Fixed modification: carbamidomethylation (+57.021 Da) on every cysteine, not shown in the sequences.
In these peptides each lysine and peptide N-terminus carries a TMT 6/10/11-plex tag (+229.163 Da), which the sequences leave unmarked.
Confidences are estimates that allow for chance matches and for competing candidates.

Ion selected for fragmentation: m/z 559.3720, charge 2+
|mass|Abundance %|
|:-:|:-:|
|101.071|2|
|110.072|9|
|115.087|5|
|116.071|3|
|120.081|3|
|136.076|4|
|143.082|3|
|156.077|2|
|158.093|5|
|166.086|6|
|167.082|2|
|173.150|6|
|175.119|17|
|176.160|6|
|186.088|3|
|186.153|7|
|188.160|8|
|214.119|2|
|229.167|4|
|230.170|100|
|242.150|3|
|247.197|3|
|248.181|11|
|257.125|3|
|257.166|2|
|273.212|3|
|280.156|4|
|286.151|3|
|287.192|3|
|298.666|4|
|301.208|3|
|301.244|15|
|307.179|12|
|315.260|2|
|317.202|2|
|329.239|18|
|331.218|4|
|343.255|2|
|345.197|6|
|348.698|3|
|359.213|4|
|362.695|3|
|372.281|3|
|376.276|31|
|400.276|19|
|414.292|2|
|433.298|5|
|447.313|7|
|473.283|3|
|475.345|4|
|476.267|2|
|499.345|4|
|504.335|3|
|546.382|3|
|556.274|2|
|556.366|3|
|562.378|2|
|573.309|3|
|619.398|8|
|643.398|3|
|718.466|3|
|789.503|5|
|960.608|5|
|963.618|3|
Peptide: VAVGSVK
How sure: almost certain
Modified residues: only the fixed ones; Formula: C45[13C]8H94N10[15N]2O13; Intensity explained: 51%; Bonds covered: 6 of 6; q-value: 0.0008; Precursor neutral mass: 1116.729 Da; Order taken from the database: none
Assignments: 376.276 is y1, 475.345 is y2, 562.378 is y3, 619.398 is y4, 718.466 is y5, 789.503 is y6, 329.239 is b1, 400.276 is b2, 499.345 is b3, 556.366 is b4, 643.398 is b5, 301.244 is a1, 372.281 is a2, 230.170 is intact tag

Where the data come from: The sample was prepared from Emiliania huxleyi. Digestion was done with trypsin. Instrument used: Q Exactive HF. Fragmentation used: HCD.